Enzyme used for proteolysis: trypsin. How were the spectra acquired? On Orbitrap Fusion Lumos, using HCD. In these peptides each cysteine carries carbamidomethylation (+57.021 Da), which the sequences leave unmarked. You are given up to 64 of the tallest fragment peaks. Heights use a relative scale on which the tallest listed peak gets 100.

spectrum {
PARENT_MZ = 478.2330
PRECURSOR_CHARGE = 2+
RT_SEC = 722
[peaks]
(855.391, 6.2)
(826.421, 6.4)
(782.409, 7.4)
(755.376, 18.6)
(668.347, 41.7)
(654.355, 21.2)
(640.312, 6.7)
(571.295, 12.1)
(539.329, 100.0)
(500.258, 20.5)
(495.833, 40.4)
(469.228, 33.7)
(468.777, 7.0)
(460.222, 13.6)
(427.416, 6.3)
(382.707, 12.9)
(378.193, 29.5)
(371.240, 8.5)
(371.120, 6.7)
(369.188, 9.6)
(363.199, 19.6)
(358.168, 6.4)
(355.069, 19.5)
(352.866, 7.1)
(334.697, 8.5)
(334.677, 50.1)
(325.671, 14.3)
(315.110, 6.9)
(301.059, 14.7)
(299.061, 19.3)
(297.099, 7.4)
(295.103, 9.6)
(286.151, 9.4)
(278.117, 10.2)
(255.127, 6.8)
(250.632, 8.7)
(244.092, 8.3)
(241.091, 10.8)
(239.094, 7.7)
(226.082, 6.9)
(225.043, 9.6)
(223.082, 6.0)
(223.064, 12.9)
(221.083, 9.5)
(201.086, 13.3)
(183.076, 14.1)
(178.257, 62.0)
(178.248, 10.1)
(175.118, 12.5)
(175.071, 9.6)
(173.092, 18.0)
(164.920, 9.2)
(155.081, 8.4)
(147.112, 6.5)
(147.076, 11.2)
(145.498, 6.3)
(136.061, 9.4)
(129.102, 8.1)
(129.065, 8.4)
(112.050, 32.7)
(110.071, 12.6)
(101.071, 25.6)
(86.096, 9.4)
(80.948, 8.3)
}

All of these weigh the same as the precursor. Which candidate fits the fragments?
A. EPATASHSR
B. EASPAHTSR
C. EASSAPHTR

Result: B, EASPAHTSR.

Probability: 99%
Peak annotations:
m/z 175.118: y1
m/z 363.199: y3
m/z 500.258: y4
m/z 250.632: y4^2+
m/z 571.295: y5
m/z 286.151: y5^2+
m/z 668.347: y6
m/z 334.677: y6^2+
m/z 755.376: y7
m/z 378.193: y7^2+
m/z 826.421: y8
m/z 201.086: b2
m/z 325.671: y6-H2O^2+
m/z 369.188: y7-H2O^2+
m/z 183.076: b2-H2O
m/z 173.092: a2
m/z 469.228: precursor-H2O^2+
m/z 110.071: imm. H